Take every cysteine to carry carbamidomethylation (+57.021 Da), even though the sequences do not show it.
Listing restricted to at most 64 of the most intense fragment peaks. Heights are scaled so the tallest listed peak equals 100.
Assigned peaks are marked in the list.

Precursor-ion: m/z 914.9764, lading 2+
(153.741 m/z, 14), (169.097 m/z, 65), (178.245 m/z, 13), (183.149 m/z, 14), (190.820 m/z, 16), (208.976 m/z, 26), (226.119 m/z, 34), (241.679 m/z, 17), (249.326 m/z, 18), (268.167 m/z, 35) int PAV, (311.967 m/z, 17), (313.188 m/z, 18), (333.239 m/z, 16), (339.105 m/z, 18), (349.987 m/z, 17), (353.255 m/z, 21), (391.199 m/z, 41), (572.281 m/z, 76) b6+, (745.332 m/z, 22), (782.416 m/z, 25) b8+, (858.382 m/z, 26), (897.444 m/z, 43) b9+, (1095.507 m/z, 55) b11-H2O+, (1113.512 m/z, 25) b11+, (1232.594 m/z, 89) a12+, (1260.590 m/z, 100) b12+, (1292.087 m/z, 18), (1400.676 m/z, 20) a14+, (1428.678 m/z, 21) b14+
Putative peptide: RTAGGEPLDESFPAVIVA (confidence 0.90)
PTMs: none | Formula: C81H129N21O27 | Precursor error: +0.9 ppm | Matched intensity: 53% | Bond coverage: 6 of 17 | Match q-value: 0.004 | Source protein: dolichyl-phosphate beta-glucosyltransferase (algn-5, Q8WSL9) | Location: 196-213 | Neutral mass: 1827.938 Da | Specificity: one end was not made by the enzyme | Residues whose order the peaks leave open: R1-E6, P7-L8, E10-S11, P13-A14, V15-A18

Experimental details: Sample origin: Caenorhabditis elegans. Recorded for this sample: strain: syp-4::ha(ie29); gfp::cosa-1(meIs8); genotype: HA-tagged SYP-4, GFP-tagged COSA-1; material: meiotic nuclei from germline; time: young adult (48 hours after L1); medium: peptone-enriched nematode growth medium with E. coli OP50; treatment: bait: anti-HA antibody (SYP-4::HA); extract: anti-HA immunoprecipitation, in-gel digestion. The digesting enzyme was chymotrypsin.